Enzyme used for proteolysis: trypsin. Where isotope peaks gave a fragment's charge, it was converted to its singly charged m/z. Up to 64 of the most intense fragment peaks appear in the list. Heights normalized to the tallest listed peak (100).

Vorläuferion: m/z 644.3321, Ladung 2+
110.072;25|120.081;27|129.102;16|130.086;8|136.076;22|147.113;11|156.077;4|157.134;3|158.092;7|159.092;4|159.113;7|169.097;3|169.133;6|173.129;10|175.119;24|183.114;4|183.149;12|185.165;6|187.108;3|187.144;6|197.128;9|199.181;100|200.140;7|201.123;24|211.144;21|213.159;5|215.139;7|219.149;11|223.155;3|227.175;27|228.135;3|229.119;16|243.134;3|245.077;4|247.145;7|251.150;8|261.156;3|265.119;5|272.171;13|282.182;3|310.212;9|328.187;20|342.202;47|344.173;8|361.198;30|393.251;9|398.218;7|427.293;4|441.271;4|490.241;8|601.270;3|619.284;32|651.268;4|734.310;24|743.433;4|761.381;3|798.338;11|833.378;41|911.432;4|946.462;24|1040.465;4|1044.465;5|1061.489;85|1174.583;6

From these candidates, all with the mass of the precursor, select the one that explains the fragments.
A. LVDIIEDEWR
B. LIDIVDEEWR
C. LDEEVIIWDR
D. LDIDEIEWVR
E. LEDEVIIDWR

Answer: B (LIDIVDEEWR). Matched b and y ions: 8 for A, 11 for B, 3 for C, 5 for D and 4 for E.

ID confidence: 0.99
Ion assignments: 175.119 y1; 361.198 y2; 490.241 y3; 619.284 y4; 734.310 y5; 833.378 y6; 946.462 y7; 1061.489 y8; 1174.583 y9; 227.175 b2; 342.202 b3; 158.092 y1-NH3; 344.173 y2-NH3; 601.270 y4-H2O; 1044.465 y8-NH3; 199.181 a2; 185.165 internal IV-CO; 201.123 internal ID-CO; 213.159 internal IV; 229.119 internal ID; 245.077 internal DE; 328.187 internal DIV; 441.271 internal IDIV; 159.092 Imm-W